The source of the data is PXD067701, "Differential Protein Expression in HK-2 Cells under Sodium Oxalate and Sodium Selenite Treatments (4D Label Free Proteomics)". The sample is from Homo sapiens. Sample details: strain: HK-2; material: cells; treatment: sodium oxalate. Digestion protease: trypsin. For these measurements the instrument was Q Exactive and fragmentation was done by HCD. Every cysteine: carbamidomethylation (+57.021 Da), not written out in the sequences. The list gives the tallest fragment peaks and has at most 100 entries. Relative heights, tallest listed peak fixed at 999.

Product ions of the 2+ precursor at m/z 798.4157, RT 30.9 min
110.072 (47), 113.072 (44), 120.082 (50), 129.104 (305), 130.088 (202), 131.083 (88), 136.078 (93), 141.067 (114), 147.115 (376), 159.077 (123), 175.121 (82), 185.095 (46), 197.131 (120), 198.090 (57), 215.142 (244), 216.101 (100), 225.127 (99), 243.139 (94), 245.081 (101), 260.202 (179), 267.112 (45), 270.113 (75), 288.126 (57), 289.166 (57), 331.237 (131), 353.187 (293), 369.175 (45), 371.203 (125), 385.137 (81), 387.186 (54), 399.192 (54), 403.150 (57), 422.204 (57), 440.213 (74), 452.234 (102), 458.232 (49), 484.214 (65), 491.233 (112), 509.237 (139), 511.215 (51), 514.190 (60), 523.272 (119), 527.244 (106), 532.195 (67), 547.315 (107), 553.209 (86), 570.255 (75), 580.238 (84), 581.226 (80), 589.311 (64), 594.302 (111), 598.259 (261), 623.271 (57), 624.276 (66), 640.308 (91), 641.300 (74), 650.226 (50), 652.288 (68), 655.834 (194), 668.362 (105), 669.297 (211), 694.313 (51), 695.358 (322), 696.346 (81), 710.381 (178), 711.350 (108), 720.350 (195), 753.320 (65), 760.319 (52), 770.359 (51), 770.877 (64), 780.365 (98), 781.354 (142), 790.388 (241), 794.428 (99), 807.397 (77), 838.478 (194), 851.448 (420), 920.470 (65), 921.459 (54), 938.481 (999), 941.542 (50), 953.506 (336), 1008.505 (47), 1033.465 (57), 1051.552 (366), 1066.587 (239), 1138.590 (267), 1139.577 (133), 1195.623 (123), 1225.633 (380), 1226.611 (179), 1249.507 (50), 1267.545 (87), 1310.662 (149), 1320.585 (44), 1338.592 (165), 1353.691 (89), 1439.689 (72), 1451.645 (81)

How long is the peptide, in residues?
Residue count: 15.

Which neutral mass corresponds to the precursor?
With 1.00728 as the proton mass, (m/z − 1.00728) × 2 = 1594.817 Da.

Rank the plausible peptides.
EIQSSISGVTAAYNR (prob. 99%)

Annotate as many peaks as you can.
175.121 y1
289.166 y2
452.234 y3
523.272 y4
594.302 y5
695.358 y6
794.428 y7
851.448 y8
938.481 y9
1051.552 y10
1138.590 y11
1225.633 y12
1353.691 y13
243.139 b2
371.203 b3
458.232 b4
920.470 y9-H2O
921.459 y9-NH3
225.127 b2-H2O
353.187 b3-H2O
440.213 b4-H2O
527.244 b5-H2O
215.142 a2
136.078 imm. Y

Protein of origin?
Ras GTPase-activating-like protein IQGAP1 (IQGAP1, P46940), residues 724 to 738.

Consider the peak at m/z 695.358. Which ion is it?
The ion y6 accounts for m/z 695.358: the last 6 residues (TAAYNR), charge 1+.

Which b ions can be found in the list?
b2, b3 and b4.

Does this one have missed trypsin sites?
Missed cleavages: none.